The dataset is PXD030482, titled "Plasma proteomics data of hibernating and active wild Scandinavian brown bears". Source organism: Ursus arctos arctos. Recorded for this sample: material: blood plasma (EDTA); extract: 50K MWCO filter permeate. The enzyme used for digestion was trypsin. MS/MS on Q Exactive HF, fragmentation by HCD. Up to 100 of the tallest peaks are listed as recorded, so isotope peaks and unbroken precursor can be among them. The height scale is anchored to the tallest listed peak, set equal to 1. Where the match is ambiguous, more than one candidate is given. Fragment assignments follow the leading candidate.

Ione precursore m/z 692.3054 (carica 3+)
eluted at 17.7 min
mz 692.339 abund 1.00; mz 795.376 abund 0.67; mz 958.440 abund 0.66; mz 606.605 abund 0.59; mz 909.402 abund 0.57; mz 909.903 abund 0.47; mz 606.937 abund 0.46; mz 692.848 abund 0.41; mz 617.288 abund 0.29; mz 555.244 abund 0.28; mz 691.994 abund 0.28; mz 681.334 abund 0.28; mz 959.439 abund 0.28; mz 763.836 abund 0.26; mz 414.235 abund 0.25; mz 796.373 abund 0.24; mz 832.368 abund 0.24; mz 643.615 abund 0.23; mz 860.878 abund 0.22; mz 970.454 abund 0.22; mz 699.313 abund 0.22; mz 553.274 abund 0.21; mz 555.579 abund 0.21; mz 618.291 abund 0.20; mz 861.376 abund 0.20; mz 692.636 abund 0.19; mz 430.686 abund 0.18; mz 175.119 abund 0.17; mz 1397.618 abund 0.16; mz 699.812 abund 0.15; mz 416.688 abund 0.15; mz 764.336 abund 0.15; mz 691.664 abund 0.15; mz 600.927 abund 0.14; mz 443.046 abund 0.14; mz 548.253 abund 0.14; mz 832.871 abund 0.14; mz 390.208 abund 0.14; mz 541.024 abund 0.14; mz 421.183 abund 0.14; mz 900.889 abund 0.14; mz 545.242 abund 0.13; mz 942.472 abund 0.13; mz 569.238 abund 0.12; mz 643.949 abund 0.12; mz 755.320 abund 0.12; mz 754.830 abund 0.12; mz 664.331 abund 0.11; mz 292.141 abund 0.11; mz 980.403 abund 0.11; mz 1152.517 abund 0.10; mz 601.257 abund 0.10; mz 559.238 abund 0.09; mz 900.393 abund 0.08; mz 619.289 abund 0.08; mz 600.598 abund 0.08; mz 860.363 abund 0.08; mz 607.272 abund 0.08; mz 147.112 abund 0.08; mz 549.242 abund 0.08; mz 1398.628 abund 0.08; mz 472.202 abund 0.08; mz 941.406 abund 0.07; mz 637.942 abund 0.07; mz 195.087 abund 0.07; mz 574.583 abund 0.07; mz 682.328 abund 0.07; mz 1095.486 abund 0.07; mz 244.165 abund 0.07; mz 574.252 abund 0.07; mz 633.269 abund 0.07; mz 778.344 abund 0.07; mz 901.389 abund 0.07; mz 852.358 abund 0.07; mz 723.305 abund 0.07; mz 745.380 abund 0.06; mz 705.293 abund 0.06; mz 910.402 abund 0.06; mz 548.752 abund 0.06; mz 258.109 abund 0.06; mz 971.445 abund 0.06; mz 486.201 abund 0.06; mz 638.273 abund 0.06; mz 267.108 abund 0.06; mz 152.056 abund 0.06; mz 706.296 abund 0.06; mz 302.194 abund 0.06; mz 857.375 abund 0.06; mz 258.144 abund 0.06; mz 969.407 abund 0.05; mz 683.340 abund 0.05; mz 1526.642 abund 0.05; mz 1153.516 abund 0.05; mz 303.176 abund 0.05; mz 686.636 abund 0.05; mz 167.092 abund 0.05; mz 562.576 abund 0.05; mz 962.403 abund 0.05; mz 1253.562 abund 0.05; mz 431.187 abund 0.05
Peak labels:
175.119: y1
303.176: y2
390.208: y3
553.274: y4
681.334: y5
795.376: y6
958.440: y7
1095.486: y8
548.253: y8²⁺
1152.517: y9
1253.562: y10
1397.618: y12
699.313: y12²⁺
763.836: y13²⁺
832.368: y14²⁺
860.878: y15²⁺
909.402: y16²⁺
606.605: y16³⁺
258.109: b3
549.242: b6
980.403: b11
559.238: b12²⁺
778.344: y6-NH3
941.406: y7-NH3
754.830: y13-H2O²⁺
755.320: y13-NH3²⁺
852.358: y15-NH3²⁺
900.393: y16-H2O²⁺
900.889: y16-NH3²⁺
962.403: b11-H2O
686.636: p-NH3³⁺
167.092: int. GH-CO
195.087: int. GH
267.108: int. HE
292.141: int. PGH
421.183: int. EPGH
569.238: int. YNQY
548.752: y8²⁺ 13C
606.937: y16³⁺ 13C
607.272: y16³⁺ 13C2
699.812: y12²⁺ 13C
764.336: y13²⁺ 13C
796.373: y6 13C
832.871: y14²⁺ 13C
861.376: y15²⁺ 13C
901.389: y16-NH3²⁺ 13C
909.903: y16²⁺ 13C
910.402: y16²⁺ 13C2
959.439: y7 13C
1153.516: y9 13C
1398.628: y12 13C
Putative peptide: GAEPGHEGSTGHYNQYSQR
Probability: 99%
Next best: none found
Calculated monoisotopic mass: 2073.8889 Da; Precursor error: +2.6 ppm; Explained intensity: 57%; Bond coverage: 15 of 18; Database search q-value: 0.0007; Specificity: one end was not made by the enzyme